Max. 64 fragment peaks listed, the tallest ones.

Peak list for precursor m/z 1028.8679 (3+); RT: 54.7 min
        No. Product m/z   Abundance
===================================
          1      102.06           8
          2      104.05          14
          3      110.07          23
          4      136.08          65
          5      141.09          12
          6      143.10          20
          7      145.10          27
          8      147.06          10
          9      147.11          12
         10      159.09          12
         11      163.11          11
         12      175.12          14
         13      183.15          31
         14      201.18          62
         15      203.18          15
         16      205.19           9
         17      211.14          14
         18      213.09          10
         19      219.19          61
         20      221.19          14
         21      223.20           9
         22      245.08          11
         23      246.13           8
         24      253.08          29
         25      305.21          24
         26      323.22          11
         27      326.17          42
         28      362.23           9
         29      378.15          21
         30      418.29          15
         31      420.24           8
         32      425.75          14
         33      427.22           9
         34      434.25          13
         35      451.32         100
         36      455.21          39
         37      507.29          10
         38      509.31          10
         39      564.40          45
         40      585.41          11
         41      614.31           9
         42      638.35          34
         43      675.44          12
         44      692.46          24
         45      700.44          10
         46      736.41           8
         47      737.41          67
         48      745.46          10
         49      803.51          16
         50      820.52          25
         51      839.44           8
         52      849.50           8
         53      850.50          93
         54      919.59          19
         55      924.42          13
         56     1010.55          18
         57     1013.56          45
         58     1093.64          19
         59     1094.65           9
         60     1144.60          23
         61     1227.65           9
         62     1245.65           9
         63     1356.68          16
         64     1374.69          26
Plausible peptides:
* (+304.21)-GFEVIYMTEPIDEYC(+71.04)VQQLK(+304.21) (prob. 90%)
PTMs: an iTRAQ 8-plex tag on the N-terminus, propionamide on C15 and an iTRAQ 8-plex tag on K20
Chemical formula: C126[13C]14H218N30[15N]2O41S2
Calculated mass: 3083.5809 Da
Backbone bonds with an ion: 15 of 19
Order not shown by the fragments: P10-Y14
Identified fragments: 451.32 [y1] | 850.50 [b5] | 737.41 [b4] | 136.08 [imm Y] | 564.40 [y2] | 1013.56 [b6] | 326.17 [int(PID)] | 455.21 [int(EPID)] | 638.35 [b3] | 183.15 [int(PI-CO)] | 1374.69 [b9] | 820.52 [y4] | 692.46 [y3] | 1144.60 [b7] | 1093.64 [y6] | 919.59 [y5] | 1356.68 [b9-H2O] | 104.05 [imm M] | 211.14 [int(PI)] | 675.44 [y3-NH3] | 245.08 [int(DE)] | 509.31 [b2] | 1245.65 [b8] | 1227.65 [b8-H2O] | 362.23 [b1] | 102.06 [imm E]

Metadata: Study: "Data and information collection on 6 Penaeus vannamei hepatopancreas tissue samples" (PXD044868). Sample origin: Penaeus vannamei. Sample conditions: material: hepatopancreas; treatment: white spot syndrome virus infection; time: 12 h post infection. Proteolysis was carried out with trypsin. The experiment used Q Exactive HF as its mass spectrometer.